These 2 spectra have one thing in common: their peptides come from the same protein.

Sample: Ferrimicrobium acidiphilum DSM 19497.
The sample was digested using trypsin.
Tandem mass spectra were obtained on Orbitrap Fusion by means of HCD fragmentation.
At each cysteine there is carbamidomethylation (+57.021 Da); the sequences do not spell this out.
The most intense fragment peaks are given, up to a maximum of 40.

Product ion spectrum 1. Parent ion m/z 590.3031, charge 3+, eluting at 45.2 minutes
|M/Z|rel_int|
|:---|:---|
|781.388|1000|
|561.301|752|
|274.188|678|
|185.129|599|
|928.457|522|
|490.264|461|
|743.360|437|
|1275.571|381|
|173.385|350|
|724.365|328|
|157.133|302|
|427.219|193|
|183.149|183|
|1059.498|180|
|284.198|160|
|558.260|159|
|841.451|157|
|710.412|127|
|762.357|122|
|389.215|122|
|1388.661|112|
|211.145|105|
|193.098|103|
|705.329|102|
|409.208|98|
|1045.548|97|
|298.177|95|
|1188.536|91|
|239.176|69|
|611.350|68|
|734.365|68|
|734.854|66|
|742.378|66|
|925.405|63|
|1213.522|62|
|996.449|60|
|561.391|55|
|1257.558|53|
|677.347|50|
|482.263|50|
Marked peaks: 274.188 [y2 +VR]; 389.215 [y3 +D]; 490.264 [y4 +T]; 561.301 [y5 +A]; 724.365 [y6 +Y]; 781.388 [y7 +G]; 928.457 [y8 +F]; 1059.498 [y9 +M]; 1188.536 [y10 +E]; 1275.571 [y11 +S]; 1388.661 [y12 +L]; 743.360 [y13^2 +P]; 185.129 [b2 +AL]; 284.198 [b3 +V]; 710.412 [b7]; 841.451 [b8 +M]; 1045.548 [b10 +FG]; 1257.558 [y11-H2O]; 157.133 [a2]; 183.149 [int. PL-CO]; 211.145 [int. PL]; 298.177 [int. PLS]; 427.219 [int. PLSE]; 558.260 [int. PLSEM]; 705.329 [int. PLSEMF]
Interpretation: ALVPLSEMFGYATDVR [99%]

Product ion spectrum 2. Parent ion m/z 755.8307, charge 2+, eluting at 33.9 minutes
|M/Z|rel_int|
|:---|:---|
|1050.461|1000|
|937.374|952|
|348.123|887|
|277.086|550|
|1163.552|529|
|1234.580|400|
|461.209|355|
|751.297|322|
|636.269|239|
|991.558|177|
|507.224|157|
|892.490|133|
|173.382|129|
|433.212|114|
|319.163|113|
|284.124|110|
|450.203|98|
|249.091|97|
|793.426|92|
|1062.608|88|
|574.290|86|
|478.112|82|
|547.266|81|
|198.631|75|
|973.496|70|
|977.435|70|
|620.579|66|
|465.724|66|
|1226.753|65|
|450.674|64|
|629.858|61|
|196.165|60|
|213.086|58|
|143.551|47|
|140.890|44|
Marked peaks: 319.163 [y3 +GDK]; 450.203 [y4 +M]; 507.224 [y5 +G]; 636.269 [y6 +E]; 751.297 [y7 +D]; 937.374 [y8 +W]; 1050.461 [y9 +I]; 1163.552 [y10 +I]; 1234.580 [y11 +A]; 277.086 [b2 +M(ox)E]; 348.123 [b3 +A]; 461.209 [b4 +I]; 574.290 [b5 +I]; 213.086 [b2-CH4SO]; 284.124 [b3-CH4SO]; 249.091 [a2]; 433.212 [a4]
Interpretation: M(ox)EAIIWDEGMGDK [99%]

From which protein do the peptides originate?
Elongation factor G (fusA2, A0A0D8FXL9).

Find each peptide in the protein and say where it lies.
MEAIIWDEGMGDK (183-195), ALVPLSEMFGYATDVR (646-661).

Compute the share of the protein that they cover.
The protein has 695 residues and they cover 29 of them (4%).